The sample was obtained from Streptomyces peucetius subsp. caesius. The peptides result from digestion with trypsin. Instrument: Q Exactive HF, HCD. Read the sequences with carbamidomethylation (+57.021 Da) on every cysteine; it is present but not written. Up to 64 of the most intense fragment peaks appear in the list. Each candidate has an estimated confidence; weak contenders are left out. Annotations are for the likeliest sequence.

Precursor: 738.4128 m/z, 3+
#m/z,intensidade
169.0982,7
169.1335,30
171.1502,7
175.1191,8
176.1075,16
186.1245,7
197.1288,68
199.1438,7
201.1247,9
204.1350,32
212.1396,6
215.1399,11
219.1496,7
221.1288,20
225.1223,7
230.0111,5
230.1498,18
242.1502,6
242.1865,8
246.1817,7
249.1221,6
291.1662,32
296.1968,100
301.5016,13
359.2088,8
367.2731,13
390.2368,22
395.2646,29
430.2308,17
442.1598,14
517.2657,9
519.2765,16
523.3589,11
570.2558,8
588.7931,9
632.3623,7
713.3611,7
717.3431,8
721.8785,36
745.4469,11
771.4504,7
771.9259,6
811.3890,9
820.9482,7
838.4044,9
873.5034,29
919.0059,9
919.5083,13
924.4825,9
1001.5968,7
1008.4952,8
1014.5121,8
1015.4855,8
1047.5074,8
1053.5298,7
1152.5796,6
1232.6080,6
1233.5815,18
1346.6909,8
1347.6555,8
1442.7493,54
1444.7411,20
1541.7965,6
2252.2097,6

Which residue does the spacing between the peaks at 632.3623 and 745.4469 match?
Taking the difference yields 113.0846, in agreement with leucine or isoleucine (L/I), residue mass 113.0841.

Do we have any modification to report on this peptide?
No, nothing to report.

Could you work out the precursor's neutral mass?
By the relation M = (m/z − 1.00728) × 3, M is 2212.217 Da.

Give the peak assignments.
186.1245,y2-H2O
204.1350,y2
221.1288,a2
242.1502,int GAL
249.1221,b2
291.1662,y3
296.1968,int PVV
359.2088,b3-H2O
390.2368,y4
395.2646,int PVVV
442.1598,int PNDD
519.2765,y5
570.2558,int PNDDK
632.3623,y6
713.3611,y14-NH3^2
721.8785,y14^2
745.4469,y7
820.9482,y16^2
873.5034,y9
919.0059,y18^2
919.5083,y18^2 isotope
1001.5968,y10
1442.7493,y14

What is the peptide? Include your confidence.
FTKPVVVPNDDKGALIEVSGK (prob. 0.99)

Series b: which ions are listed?
b2.

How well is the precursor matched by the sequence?
Computed m/z 738.4107, giving +2.8 ppm error.

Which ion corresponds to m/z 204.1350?
Peak at m/z 204.1350, assigned y2: the last 2 residues (GK), charge 1+.

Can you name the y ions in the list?
y2, y3, y4, y5, y6, y7, y9, y10, y14, y16 and y18.